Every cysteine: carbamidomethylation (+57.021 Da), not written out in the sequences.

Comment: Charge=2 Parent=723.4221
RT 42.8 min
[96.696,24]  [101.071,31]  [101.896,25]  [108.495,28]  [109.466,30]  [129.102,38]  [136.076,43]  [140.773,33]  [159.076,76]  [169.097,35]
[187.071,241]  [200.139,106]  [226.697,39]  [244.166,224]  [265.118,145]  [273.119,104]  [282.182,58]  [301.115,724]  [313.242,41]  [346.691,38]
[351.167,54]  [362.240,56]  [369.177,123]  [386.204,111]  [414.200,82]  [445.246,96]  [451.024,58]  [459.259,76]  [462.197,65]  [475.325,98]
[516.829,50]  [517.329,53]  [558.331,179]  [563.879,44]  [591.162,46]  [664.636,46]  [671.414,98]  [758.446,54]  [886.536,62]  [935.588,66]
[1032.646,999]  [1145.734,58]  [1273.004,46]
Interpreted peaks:
129.102 → y1-H2O
136.076 → Imm-Y
159.076 → a2
169.097 → internal PA
187.071 → b2
273.119 → a3
282.182 → internal IPA
301.115 → b3
362.240 → y3
386.204 → a4
414.200 → b4
445.246 → internal PALY
475.325 → y4
516.829 → y9++
517.329 → y9++ iso1
558.331 → internal PALYL
671.414 → internal PALYLI
935.588 → y8
1032.646 → y9
1145.734 → y10
Top hit: DANIPALYLISKK
ID confidence: 0.99
Mods: none
Elemental formula: C67H112N16O19
Monoisotopic mass: 1444.8290 Da
Share of listed intensity explained: 69%
Backbone bonds with an ion: 6 of 12
Taxon: Prevotella intermedia

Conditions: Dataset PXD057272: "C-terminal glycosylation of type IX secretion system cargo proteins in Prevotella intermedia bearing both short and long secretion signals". The sample derives from Prevotella intermedia ATCC 25611 = DSM 20706. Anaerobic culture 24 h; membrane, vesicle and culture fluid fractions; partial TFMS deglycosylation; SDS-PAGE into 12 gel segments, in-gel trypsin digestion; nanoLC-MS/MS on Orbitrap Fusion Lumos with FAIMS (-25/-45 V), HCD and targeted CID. Experimental condition: strain: ATCC 25611; medium: brain-heart infusion and tryptic soy broth with hemin, vitamin K and cysteine; time: 24 h growth. Digestion protease: trypsin. The mass spectrometer was Orbitrap Fusion Lumos.